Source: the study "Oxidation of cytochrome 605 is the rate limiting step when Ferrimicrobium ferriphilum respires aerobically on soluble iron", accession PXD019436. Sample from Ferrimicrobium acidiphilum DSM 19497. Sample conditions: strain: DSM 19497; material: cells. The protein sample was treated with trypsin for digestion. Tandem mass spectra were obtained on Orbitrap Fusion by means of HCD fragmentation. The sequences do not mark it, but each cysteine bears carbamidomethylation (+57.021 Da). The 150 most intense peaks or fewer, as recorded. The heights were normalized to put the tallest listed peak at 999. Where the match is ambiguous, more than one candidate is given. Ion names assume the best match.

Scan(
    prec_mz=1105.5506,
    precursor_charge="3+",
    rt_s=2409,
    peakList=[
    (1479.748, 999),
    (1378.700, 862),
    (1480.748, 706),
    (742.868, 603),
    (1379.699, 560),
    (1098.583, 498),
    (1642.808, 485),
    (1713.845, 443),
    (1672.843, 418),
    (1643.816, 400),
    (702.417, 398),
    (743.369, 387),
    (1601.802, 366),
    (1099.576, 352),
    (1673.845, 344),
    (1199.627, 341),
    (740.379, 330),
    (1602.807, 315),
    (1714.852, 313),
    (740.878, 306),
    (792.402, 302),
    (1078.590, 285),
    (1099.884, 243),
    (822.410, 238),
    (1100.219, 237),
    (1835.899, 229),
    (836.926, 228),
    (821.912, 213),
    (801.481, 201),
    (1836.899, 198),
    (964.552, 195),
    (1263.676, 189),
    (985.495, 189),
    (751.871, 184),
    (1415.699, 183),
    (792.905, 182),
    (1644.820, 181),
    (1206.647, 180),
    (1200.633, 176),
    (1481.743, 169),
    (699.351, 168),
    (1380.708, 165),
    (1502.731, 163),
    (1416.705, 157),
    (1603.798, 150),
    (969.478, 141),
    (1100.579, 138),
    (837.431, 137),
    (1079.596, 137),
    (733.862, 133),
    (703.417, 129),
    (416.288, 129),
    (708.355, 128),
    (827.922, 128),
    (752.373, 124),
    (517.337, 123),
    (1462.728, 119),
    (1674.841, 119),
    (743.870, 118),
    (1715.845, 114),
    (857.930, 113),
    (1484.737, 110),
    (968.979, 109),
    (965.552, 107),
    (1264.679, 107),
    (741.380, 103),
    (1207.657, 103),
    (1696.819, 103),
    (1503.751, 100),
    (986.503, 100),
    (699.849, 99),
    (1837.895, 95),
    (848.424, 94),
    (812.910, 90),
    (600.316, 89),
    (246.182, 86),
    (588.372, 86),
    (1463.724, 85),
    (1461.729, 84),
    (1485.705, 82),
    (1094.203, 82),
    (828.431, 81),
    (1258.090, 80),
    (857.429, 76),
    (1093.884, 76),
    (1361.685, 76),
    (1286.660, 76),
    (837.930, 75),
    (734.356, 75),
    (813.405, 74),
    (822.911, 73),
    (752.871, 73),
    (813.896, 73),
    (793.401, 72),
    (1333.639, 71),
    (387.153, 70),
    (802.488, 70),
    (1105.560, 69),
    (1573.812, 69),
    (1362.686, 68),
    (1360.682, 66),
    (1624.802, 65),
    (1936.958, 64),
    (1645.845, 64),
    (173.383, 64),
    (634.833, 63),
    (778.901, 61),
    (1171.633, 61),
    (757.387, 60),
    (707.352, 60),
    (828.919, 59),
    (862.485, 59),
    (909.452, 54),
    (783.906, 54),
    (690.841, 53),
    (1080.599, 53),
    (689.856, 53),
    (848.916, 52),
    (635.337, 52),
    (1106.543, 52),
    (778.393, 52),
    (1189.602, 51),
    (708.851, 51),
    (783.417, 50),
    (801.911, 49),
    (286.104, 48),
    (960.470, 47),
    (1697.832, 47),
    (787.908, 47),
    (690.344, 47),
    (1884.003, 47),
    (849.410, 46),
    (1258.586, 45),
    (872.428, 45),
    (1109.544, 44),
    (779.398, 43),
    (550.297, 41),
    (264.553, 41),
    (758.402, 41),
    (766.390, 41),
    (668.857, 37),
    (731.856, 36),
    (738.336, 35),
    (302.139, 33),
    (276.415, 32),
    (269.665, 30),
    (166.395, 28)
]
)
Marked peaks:
246.18	y2 +VK
416.29	y4 +GL
517.34	y5 +T
588.37	y6 +A
702.42	y7 +N
801.48	y8 +V
964.55	y9 +Y
1078.59	y10 +N
1206.65	y11 +Q
1263.68	y12 +G
1378.70	y13 +N[Deamidated]
689.86	y13++
1479.75	y14 +T
740.38	y14++
1642.81	y15 +Y
821.91	y15++
1713.85	y16 +A
857.43	y16++
757.39	b7
985.50	b9 +N[Deamidated]L
1098.58	b10 +L
1199.63	b11 +T
600.32	b11++
1286.66	b12 +S
1415.70	b13 +E
708.36	b13++
1502.73	b14 +S
751.87	b14++
1601.80	b15 +V
1672.84	b16 +A
836.93	b16++
1835.90	b17 +Y
1936.96	b18 +T
968.98	b18++
1360.68	y13-H2O
1361.69	y13-NH3
1461.73	y14-H2O
1462.73	y14-NH3
731.86	y14-NH3++
1624.80	y15-H2O
812.91	y15-H2O++
1696.82	y16-NH3
848.42	y16-H2O++
634.83	b12-H2O++
699.35	b13-H2O++
1484.74	b14-H2O
1485.71	b14-NH3
742.87	b14-H2O++
792.40	b15-H2O++
827.92	b16-H2O++
909.45	b17-H2O++
960.47	b18-NH3++
1171.63	a11
1573.81	a15
1099.88	precursor-NH3+++
1105.56	precursor+++
635.34	b12-H2O++ isotope
699.85	b13-H2O++ isotope
703.42	y7 isotope
708.85	b13++ isotope
740.88	y14++ isotope
741.38	y14++ 2nd isotope
743.37	b14-H2O++ isotope
743.87	b14-H2O++ 2nd isotope
752.37	b14++ isotope
752.87	b14++ 2nd isotope
792.91	b15-H2O++ isotope
793.40	b15-H2O++ 2nd isotope
802.49	y8 isotope
813.41	y15-H2O++ isotope
822.41	y15++ isotope
822.91	y15++ 2nd isotope
837.43	b16++ isotope
837.93	b16++ 2nd isotope
857.93	y16++ isotope
965.55	y9 isotope
969.48	b18++ isotope
986.50	b9 isotope
1079.60	y10 isotope
1080.60	y10 2nd isotope
1100.22	precursor-NH3+++ isotope
1200.63	b11 isotope
1207.66	y11 isotope
1264.68	y12 isotope
1362.69	y13-NH3 isotope
1379.70	y13 isotope
1380.71	y13 2nd isotope
1416.71	b13 isotope
1463.72	y14-NH3 isotope
1480.75	y14 isotope
1481.74	y14 2nd isotope
1602.81	b15 isotope
1603.80	b15 2nd isotope
1643.82	y15 isotope
1644.82	y15 2nd isotope
1673.85	b16 isotope
1674.84	b16 2nd isotope
1697.83	y16-NH3 isotope
1714.85	y16 isotope
1715.85	y16 2nd isotope
1836.90	b17 isotope
1837.90	b17 2nd isotope
Suggested sequence: AAETDLRN[Deamidated]LLTSESVAYTN[Deamidated]GQNYVNATGLVK
Confidence: high
Next best: none in contention
Calculated monoisotopic mass: 3313.6314 Da
Mass error: -0.4 ppm
Share of listed intensity explained: 87%
Cleavages seen: 21 of 30
Organism: Ferrimicrobium acidiphilum